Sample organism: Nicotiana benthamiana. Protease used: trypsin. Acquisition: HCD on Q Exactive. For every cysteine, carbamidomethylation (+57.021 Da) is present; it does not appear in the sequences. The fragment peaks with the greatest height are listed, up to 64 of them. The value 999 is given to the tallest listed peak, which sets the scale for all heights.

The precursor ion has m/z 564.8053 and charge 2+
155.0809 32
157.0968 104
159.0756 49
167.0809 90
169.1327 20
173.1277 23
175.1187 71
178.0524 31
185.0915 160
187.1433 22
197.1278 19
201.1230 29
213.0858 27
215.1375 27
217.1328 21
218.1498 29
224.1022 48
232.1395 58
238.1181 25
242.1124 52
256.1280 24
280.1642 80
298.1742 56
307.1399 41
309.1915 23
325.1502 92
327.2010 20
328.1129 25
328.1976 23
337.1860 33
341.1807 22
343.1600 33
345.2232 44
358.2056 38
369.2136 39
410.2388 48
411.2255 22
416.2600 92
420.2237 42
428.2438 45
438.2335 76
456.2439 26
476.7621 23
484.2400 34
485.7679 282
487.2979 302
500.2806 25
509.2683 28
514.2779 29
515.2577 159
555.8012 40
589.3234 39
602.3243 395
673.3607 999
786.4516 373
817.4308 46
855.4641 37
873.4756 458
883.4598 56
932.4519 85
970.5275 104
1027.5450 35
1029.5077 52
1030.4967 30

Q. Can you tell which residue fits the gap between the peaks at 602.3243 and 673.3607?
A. Taking the difference yields 71.0364, in agreement with alanine (A), residue mass 71.0371.

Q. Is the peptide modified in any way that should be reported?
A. None to report.

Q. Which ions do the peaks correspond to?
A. 175.12 = y(1) +R, 232.14 = y(2) +G, 345.22 = y(3) +L, 416.26 = y(4) +A, 487.30 = y(5) +A, 602.32 = y(6) +D, 673.36 = y(7) +A, 337.19 = y(7)²⁺, 786.45 = y(8) +L, 873.48 = y(9) +S, 970.53 = y(10) +P, 485.77 = y(10)²⁺, 1027.55 = y(11) +G, 514.28 = y(11)²⁺, 159.08 = b(2) +TG, 256.13 = b(3) +P, 343.16 = b(4) +S, 456.24 = b(5) +L, 328.20 = y(3)-NH3, 855.46 = y(9)-H2O, 476.76 = y(10)-H2O²⁺, 238.12 = b(3)-H2O, 325.15 = b(4)-H2O, 438.23 = b(5)-H2O, 509.27 = b(6)-H2O, 555.80 = precursor-H2O²⁺, 155.08 = GP internal, 157.10 = PS-CO internal, 167.08 = PS-H2O internal, 173.13 = SL-CO internal, 185.09 = PS internal, 201.12 = SL internal, 224.10 = GPS-H2O internal, 242.11 = GPS internal, 280.16 = PSL-H2O internal, 298.17 = PSL internal, 369.21 = PSLA internal, 484.24 = PSLAD internal

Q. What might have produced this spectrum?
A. TGPSLADAALGR
Confidence: very high

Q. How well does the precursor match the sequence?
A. Taking 564.8040 as the calculated m/z, the error equals +2.3 ppm.